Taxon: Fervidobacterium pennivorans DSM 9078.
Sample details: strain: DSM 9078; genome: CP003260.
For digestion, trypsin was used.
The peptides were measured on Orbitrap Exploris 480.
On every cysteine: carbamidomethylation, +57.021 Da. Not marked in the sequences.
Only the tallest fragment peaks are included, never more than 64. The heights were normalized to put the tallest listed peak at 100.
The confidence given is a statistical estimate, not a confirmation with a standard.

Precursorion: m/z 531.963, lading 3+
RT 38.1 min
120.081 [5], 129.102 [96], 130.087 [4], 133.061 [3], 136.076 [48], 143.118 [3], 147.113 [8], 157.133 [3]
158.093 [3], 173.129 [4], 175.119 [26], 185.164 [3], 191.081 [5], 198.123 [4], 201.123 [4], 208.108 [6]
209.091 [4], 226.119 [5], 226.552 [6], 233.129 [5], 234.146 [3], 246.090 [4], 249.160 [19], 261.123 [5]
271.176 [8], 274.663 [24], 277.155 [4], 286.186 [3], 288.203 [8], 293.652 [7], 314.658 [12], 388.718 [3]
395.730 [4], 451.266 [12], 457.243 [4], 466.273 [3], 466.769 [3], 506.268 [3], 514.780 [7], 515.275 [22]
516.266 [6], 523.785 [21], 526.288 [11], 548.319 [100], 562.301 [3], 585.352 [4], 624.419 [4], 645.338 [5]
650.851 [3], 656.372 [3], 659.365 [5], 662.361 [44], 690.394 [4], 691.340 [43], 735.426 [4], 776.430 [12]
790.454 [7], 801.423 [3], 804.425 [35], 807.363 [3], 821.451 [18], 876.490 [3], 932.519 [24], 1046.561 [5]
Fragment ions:
* 136.076 = imm(Y)
* 158.093 = y1-NH3
* 175.119 = y1
* 233.129 = int(PY-CO)
* 249.160 = a2
* 261.123 = int(PY)
* 271.176 = y2-NH3
* 274.663 = y4 2+
* 277.155 = b2
* 288.203 = y2
* 395.730 = y6 2+
* 451.266 = y3
* 514.780 = b8-H2O 2+
* 515.275 = b8-NH3 2+
* 523.785 = b8 2+
* 526.288 = p-NH3 3+
* 548.319 = y4
* 562.301 = b4
* 645.338 = y5-NH3
* 650.851 = y10-NH3 2+
* 659.365 = y10 2+
* 662.361 = y5
* 691.340 = b5
* 776.430 = a6
* 790.454 = y6
* 804.425 = b6
* 932.519 = b7
* 1046.561 = b8
Assignment: YIREELKNPYIR (0.99)
Modified residues: none; Calculated mass: 1592.8675 Da; Explained intensity: 66%; From protein: Response regulator containing a CheY-like receiver domain and an HD-GYP domain (Ferpe_1933, H9UEN9); Protein's organism: Fervidobacterium pennivorans; Residues the ladder does not order: Y1-I2, R3-E4